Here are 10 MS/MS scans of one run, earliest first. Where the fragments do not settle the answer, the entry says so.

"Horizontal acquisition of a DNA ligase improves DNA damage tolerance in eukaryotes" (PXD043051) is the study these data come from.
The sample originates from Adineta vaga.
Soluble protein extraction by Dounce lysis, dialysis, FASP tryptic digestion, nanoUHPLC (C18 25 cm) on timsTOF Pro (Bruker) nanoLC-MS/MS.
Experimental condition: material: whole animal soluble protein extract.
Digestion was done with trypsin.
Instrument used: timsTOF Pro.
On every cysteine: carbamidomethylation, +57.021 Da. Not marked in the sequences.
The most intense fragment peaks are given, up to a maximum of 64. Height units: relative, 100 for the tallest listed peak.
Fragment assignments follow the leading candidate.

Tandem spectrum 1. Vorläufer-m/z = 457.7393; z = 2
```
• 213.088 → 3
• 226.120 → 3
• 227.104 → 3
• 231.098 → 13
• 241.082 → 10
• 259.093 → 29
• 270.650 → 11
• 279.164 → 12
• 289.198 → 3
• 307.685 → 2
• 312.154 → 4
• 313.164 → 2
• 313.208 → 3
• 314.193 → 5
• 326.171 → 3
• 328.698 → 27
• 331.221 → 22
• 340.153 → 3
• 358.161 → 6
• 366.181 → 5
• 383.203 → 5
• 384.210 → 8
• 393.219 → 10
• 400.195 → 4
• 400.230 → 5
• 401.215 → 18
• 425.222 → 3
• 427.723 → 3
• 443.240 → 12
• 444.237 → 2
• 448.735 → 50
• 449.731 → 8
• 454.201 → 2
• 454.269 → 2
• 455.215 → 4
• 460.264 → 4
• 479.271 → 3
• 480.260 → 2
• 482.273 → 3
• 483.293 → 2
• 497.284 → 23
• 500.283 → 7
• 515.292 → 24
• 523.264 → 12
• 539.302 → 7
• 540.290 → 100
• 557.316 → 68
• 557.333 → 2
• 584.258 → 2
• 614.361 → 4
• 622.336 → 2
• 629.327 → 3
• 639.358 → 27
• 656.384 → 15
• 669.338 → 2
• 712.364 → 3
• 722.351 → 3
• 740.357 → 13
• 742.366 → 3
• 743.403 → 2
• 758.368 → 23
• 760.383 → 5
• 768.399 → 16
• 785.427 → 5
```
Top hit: not identified

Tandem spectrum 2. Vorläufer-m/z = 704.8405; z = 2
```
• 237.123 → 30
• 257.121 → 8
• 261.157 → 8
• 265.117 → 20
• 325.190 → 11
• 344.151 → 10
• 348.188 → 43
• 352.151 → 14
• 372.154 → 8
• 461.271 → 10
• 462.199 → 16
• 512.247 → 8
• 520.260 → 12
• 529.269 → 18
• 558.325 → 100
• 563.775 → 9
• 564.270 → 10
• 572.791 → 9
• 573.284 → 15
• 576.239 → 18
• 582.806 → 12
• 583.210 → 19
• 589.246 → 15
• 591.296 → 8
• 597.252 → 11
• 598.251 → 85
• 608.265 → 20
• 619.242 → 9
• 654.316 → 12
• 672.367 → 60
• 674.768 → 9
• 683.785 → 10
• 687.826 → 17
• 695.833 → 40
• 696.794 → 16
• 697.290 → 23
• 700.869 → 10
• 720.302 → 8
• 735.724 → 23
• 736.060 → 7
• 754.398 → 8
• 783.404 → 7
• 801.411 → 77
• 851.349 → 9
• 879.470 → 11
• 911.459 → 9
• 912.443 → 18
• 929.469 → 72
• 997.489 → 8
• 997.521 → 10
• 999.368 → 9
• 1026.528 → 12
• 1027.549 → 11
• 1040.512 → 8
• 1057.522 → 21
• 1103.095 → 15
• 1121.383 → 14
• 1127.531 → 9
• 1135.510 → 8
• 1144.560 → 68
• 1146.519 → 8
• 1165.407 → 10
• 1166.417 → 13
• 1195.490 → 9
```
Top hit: unknown

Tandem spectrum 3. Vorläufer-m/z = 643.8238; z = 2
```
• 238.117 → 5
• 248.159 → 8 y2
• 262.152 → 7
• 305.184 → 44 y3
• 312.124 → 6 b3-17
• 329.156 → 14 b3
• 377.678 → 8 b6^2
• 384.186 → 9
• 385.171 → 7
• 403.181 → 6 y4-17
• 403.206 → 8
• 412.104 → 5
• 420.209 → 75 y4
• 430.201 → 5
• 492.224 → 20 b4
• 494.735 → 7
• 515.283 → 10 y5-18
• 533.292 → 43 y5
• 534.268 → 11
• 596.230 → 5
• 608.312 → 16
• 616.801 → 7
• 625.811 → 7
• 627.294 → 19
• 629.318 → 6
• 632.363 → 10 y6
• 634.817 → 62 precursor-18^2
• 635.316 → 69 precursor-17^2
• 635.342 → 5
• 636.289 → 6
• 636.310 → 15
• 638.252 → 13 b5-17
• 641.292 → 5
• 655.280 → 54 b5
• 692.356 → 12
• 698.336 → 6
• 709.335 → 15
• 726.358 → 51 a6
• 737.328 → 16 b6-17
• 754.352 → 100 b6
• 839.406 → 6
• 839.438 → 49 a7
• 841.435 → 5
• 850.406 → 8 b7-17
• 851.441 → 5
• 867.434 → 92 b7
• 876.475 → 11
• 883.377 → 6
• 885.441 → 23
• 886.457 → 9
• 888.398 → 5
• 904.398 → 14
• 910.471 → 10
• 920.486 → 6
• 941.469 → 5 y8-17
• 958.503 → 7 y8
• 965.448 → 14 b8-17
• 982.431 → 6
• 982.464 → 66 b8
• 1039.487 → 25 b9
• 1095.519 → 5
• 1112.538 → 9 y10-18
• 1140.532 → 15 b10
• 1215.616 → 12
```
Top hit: RGDYYVLN[Deamidated]GTK
Estimated confidence: very strong, 99%
Intensity explained: 74%

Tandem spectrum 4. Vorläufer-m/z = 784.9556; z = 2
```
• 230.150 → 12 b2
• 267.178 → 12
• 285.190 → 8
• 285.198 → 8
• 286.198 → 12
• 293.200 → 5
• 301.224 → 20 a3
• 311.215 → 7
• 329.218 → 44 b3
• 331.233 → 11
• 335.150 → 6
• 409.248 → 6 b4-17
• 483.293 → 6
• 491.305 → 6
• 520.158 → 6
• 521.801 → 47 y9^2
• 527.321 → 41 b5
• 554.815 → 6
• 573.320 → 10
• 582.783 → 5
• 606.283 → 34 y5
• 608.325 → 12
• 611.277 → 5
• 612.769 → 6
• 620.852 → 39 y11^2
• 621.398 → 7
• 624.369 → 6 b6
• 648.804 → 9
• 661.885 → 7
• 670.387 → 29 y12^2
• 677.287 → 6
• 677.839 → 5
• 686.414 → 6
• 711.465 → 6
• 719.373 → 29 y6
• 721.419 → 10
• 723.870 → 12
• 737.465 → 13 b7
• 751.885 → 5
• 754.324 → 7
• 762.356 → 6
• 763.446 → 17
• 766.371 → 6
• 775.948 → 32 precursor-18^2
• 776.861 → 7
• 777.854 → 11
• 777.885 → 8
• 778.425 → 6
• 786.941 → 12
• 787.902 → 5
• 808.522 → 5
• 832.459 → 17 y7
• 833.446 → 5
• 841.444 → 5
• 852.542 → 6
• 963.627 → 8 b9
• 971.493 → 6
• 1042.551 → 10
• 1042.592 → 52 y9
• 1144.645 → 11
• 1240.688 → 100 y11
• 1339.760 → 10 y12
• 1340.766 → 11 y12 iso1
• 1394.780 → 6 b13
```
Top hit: KTVPTPILISNTER
Estimated confidence: very strong, 99%
Intensity explained: 62%

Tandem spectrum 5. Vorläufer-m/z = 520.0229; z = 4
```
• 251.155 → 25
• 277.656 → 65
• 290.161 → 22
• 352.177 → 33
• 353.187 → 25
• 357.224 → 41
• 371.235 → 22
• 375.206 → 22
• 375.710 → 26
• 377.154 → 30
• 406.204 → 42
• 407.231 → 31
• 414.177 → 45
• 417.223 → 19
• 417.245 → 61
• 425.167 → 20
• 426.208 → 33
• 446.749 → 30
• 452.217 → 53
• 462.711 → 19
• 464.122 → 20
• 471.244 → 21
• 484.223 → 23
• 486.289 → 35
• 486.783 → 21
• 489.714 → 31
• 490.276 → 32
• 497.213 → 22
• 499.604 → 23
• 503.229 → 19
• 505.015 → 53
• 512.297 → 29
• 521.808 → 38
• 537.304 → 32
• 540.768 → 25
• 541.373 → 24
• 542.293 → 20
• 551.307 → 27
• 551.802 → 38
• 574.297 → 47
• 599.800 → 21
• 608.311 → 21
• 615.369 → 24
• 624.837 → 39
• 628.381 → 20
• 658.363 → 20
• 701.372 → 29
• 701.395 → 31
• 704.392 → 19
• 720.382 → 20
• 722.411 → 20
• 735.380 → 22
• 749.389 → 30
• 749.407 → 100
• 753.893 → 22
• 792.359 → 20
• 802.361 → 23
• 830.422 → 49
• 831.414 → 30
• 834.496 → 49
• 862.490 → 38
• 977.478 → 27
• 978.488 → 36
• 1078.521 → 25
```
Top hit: not identified

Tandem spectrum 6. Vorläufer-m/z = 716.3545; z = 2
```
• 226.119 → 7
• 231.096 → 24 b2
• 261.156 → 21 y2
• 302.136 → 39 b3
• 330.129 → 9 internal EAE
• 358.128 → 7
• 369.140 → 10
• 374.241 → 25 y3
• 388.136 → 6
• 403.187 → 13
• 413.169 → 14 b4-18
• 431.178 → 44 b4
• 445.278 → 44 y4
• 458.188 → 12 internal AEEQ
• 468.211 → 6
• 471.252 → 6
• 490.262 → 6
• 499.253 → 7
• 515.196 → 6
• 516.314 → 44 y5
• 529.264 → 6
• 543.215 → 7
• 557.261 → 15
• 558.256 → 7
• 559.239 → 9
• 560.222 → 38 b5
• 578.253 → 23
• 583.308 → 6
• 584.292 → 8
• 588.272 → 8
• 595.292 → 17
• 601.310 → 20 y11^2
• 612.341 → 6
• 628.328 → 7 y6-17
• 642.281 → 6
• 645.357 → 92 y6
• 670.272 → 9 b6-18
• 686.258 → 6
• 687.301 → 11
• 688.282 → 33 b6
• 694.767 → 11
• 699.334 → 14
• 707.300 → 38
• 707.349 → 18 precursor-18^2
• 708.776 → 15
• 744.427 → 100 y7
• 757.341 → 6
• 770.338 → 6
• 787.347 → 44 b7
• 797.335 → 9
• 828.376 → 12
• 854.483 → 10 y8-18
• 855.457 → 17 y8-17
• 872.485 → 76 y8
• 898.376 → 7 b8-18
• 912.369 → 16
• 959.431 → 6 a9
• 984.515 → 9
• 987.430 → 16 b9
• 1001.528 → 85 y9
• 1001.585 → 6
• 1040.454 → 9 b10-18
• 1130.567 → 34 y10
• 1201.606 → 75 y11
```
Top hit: TEAEEQVEAALNK
Estimated confidence: very strong, 99%
Intensity explained: 73%

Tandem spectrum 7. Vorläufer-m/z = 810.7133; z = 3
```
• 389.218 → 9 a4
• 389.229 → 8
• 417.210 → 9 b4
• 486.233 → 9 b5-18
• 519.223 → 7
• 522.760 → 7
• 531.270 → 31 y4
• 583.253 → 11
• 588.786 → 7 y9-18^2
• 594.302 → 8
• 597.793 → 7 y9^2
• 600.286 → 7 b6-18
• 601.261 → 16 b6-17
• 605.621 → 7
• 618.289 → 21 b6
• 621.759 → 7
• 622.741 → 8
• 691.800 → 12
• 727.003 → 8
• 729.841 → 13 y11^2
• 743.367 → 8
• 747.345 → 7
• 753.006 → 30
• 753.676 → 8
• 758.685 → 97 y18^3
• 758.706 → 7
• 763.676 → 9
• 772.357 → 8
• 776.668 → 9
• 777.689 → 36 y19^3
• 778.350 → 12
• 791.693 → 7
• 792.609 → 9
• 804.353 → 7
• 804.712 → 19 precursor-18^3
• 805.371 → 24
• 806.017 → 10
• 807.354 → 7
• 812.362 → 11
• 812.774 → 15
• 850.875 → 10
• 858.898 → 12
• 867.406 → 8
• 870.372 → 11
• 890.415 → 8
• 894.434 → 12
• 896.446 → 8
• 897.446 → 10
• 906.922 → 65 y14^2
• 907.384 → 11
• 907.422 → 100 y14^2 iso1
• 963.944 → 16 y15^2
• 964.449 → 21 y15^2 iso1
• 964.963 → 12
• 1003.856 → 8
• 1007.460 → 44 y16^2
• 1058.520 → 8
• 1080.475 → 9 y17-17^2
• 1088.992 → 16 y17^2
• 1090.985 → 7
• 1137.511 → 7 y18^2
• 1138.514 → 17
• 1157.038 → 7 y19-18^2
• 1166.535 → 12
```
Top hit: VGPYSNPQETYHYYSLPVCR
Estimated confidence: strong, 90%
Intensity explained: 57%

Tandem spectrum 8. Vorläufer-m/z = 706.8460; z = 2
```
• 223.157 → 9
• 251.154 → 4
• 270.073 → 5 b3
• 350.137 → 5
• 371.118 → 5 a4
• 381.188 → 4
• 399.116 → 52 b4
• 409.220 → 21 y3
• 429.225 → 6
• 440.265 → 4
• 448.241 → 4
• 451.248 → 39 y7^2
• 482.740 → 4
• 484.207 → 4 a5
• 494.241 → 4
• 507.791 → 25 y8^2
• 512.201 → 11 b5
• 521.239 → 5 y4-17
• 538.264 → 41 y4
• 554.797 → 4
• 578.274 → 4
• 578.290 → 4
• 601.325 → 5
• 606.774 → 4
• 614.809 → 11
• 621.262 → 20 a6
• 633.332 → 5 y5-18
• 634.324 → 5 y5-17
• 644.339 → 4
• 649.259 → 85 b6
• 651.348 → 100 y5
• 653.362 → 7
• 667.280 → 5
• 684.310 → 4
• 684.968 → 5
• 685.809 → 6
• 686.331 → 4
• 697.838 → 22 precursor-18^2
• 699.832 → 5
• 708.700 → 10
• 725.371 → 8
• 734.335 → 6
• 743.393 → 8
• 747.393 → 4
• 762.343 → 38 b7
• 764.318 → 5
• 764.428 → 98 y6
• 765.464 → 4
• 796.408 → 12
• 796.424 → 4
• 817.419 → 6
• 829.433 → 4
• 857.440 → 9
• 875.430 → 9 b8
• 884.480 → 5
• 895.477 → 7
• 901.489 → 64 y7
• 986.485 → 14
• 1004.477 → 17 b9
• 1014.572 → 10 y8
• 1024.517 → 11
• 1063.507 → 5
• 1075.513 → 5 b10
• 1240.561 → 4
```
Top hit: DN[Ammonia-loss]GELHIIEAYR
Estimated confidence: moderate, 70%

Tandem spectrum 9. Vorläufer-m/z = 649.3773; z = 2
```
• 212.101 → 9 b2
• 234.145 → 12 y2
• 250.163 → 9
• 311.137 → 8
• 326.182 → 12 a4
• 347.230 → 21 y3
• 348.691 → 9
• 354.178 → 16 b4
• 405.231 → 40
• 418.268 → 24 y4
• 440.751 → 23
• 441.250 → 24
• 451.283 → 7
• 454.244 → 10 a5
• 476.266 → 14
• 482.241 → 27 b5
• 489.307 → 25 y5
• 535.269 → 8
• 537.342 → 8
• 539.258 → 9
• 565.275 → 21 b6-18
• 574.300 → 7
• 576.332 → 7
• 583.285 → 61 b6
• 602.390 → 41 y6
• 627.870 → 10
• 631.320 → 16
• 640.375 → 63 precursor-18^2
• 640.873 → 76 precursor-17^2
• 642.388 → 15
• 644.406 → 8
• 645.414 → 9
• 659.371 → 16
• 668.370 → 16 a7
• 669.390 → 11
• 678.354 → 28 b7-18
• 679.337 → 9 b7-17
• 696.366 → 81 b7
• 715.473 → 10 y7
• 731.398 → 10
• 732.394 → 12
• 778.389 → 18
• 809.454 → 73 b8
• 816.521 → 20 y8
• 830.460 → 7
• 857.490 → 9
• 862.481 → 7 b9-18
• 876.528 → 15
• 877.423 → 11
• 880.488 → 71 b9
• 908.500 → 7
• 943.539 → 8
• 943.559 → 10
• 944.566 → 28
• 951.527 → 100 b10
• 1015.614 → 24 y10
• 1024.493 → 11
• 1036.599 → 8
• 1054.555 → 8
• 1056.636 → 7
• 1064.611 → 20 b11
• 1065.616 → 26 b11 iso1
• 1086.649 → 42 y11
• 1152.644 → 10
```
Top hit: QT[Dehydrated]AAQTILAALSK
Estimated confidence: strong, 90%
Intensity explained: 68%

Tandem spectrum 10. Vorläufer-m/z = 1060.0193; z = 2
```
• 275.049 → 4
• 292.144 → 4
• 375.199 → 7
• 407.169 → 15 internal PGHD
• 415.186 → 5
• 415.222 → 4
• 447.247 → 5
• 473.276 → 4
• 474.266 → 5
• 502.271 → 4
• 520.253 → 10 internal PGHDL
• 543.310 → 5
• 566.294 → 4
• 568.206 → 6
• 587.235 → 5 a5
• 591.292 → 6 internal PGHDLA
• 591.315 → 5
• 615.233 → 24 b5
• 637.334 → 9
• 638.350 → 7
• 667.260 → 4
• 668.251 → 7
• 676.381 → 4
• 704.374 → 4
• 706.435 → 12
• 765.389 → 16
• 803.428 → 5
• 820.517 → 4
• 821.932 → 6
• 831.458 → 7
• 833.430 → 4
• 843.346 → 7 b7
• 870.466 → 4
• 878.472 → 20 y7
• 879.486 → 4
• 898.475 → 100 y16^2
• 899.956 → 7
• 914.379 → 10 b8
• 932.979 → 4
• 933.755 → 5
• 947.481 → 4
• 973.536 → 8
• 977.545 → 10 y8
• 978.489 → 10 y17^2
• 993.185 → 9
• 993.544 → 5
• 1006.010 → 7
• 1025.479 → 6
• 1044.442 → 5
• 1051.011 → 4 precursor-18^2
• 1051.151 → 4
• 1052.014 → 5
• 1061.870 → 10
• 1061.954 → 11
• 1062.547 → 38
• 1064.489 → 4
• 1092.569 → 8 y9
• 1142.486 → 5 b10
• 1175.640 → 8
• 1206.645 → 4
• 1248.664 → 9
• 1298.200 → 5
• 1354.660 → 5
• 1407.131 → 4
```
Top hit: YCPGHDLAIDVTQFVAE[Methyl]R[Methyl]
Estimated confidence: very weak, 35%